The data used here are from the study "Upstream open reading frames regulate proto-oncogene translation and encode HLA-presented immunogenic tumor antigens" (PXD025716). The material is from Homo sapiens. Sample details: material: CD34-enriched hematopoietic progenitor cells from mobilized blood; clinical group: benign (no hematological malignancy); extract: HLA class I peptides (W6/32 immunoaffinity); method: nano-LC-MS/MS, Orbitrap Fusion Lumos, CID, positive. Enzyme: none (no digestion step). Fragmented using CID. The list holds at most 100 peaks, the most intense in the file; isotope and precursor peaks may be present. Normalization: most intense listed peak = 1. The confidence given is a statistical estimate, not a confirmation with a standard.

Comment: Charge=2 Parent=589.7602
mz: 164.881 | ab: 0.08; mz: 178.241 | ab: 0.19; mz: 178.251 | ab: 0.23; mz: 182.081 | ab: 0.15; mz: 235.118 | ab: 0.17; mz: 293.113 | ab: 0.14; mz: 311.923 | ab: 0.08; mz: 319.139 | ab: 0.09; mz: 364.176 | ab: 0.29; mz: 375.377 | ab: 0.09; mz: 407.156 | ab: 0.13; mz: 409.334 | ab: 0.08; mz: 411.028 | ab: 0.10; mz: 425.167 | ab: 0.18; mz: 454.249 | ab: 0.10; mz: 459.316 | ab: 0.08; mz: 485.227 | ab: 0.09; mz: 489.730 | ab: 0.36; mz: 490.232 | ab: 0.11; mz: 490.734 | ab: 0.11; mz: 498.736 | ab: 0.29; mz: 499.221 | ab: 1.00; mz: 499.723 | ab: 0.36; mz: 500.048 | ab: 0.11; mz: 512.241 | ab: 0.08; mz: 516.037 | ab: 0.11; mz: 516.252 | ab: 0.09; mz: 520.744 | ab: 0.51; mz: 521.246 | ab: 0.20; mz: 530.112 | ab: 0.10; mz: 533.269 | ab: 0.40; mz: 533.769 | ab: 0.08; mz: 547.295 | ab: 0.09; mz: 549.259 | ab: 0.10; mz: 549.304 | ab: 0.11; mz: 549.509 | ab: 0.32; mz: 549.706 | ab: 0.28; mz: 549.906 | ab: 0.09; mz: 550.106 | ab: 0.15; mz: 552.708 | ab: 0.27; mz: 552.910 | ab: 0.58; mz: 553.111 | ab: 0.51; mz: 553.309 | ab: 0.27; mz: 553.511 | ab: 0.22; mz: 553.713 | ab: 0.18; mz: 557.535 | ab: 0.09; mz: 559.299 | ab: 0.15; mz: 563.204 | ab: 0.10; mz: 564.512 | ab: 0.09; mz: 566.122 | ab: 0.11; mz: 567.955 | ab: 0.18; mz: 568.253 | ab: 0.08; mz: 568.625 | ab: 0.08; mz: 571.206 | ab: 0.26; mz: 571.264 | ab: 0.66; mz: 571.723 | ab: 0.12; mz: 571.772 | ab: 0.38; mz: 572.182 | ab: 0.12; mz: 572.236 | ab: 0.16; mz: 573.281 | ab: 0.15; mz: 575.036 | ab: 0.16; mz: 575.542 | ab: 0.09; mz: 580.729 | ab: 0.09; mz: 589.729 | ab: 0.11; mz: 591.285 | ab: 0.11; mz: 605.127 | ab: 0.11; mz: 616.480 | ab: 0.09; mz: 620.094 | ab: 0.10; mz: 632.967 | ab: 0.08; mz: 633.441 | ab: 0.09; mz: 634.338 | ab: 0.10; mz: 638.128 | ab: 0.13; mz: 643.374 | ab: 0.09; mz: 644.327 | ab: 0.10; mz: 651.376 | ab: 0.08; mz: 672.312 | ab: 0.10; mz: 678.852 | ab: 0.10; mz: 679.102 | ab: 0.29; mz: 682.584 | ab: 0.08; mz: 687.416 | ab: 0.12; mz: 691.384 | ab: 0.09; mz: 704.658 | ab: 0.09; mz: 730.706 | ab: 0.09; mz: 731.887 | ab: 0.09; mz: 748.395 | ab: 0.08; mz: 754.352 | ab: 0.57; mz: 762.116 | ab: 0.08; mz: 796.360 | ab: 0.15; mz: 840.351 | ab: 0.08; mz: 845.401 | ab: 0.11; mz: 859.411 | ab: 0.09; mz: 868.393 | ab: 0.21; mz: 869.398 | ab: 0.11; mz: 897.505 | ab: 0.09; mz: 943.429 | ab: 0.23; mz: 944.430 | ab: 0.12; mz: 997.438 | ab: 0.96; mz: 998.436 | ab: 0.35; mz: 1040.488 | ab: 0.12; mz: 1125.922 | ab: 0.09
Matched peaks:
182.081	y1
425.167	y3
235.118	b2
754.352	b6
868.393	b7
997.438	b8
499.221	b8^2+
293.113	y2-H2O
407.156	y3-H2O
571.206	y4-NH3
573.281	b5-H2O
499.723	b8^2+ 13C
869.398	b7 13C
998.436	b8 13C
Matches:
#1 HPQEVYNEY: 0.95
Protein's organism: Homo sapiens; Observed mass: 1177.506 Da; Residues whose order the peaks leave open: H1-P2, Q3-Y6